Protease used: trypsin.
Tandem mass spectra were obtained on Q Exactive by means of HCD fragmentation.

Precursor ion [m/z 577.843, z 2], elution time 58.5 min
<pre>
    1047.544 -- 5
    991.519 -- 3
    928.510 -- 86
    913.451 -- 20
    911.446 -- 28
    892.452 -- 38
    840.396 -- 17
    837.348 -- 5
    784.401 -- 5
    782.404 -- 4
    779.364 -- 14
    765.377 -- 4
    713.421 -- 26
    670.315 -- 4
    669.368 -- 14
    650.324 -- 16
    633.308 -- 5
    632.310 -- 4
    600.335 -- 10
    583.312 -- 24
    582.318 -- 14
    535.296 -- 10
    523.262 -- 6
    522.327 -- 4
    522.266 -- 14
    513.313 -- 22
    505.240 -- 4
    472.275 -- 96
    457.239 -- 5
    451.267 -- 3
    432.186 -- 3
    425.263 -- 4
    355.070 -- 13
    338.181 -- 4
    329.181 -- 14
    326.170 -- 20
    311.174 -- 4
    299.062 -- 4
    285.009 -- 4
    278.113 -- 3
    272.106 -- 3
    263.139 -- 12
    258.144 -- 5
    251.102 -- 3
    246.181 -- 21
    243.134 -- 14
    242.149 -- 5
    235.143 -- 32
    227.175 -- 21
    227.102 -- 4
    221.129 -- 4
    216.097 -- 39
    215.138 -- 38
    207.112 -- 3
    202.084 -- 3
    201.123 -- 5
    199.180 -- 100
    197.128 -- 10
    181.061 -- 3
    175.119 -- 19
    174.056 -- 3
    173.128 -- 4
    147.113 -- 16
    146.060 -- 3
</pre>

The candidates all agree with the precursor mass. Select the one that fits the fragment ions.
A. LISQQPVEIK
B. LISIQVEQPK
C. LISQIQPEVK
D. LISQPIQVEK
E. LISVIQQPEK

LISQIQPEVK, labeled C.

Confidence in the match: 98%
Peak assignments: 199.18 = a2, 472.28 = y4, 928.51 = y8, 216.10 = int SQ, 713.42 = y6, 583.31 = y5-17, 227.18 = b2, 246.18 = y2, 326.17 = int PEV, 147.11 = y1, 329.18 = int ISQ, 600.34 = y5, 457.24 = int SQIQ, 201.12 = int IS, 242.15 = int QI, 227.10 = int PE, 311.17 = int ISQ-18, 173.13 = int IS-28